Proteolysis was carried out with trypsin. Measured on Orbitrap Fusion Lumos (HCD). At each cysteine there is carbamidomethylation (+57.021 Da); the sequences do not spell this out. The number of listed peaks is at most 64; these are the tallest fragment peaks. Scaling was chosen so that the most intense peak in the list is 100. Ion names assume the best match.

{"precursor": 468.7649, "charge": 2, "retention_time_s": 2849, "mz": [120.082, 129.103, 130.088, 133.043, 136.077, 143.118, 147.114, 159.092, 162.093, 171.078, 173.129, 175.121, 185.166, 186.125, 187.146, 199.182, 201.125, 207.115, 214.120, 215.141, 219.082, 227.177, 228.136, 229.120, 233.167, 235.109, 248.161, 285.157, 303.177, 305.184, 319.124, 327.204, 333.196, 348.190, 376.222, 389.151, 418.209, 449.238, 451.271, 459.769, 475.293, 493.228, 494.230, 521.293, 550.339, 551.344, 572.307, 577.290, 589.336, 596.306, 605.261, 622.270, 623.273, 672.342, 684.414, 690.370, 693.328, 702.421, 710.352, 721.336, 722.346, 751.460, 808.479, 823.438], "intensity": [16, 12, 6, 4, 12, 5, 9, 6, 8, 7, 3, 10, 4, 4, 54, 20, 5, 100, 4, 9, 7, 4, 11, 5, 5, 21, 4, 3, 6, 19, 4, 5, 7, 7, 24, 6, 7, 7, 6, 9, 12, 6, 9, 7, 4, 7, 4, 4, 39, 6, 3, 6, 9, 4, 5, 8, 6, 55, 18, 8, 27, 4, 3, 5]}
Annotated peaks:
* 147.114 = y1 +K
* 348.190 = y3 +NS
* 449.238 = y4 +T
* 596.306 = y5 +F
* 710.352 = y6 +N
* 823.438 = y7 +L
* 227.177 = b2 +LL
* 589.336 = b5 +NFT
* 129.103 = y1-H2O
* 130.088 = y1-NH3
* 693.328 = y6-NH3
* 572.307 = b5-NH3
* 199.182 = a2
* 120.082 = imm. F
Leading candidate: LLNFTNSK - 0.99
Modifications: none
Precursor error: +8.1 ppm
Matched intensity: 22%
Bonds covered: 6 of 7
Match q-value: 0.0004
Neutral mass: 935.515 Da